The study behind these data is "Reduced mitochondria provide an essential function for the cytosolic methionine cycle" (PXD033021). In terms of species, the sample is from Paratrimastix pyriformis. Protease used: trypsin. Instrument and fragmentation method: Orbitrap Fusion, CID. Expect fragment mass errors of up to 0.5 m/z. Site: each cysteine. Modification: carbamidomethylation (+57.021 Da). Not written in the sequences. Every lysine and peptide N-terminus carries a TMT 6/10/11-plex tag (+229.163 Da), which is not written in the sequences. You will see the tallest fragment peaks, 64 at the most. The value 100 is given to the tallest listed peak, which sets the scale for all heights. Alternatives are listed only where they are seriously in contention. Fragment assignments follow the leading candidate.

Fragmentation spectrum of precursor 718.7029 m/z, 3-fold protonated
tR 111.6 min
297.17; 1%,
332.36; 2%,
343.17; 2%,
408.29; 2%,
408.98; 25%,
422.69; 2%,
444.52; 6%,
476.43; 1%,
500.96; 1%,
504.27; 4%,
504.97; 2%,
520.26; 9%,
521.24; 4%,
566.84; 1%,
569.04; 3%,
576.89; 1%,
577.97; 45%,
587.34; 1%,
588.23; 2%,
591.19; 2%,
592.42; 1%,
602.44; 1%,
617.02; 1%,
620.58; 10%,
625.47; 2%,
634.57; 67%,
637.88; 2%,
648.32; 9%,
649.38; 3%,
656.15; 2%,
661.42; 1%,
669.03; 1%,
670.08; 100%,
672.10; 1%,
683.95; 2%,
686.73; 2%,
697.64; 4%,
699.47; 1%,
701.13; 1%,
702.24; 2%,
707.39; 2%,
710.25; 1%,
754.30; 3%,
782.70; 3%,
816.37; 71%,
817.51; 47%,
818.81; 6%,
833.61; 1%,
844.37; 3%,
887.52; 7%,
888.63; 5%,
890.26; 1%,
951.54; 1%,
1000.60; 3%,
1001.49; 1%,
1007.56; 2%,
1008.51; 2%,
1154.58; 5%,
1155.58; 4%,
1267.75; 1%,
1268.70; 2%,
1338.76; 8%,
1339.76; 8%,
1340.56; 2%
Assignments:
* 408.98 = y8(2+)
* 444.52 = y9(2+)
* 504.27 = b6(2+)
* 520.26 = y4
* 521.24 = y4 13C
* 577.97 = b7(2+)
* 591.19 = y5
* 625.47 = b8-H2O(2+)
* 634.57 = b8(2+)
* 648.32 = y6
* 649.38 = y6 13C
* 670.08 = b9(2+)
* 816.37 = y8
* 817.51 = y8 13C
* 844.37 = b5
* 887.52 = y9
* 888.63 = y9 13C
* 1000.60 = y10
* 1001.49 = y10 13C
* 1007.56 = b6
* 1154.58 = b7
* 1155.58 = b7 13C
* 1338.76 = b9
* 1339.76 = b9 13C
Rank 1: LPM(+15.99)QEYM(+15.99)IAPAGAPTFR, probability 0.99
Formula: C94[13C]4H153N22[15N]O27S2; Error: +0.8 ppm; Share of listed intensity explained: 85%; Backbone bonds with an ion: 8 of 16; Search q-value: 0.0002; Protein match: phosphopyruvate hydratase (PAPYR_1396, A0SNX4); Position in protein: 162-178; Taxon: Paratrimastix pyriformis; Neutral mass: 2153.087 Da; Order not shown by the fragments: L1-E5, P10-A11, P14-R17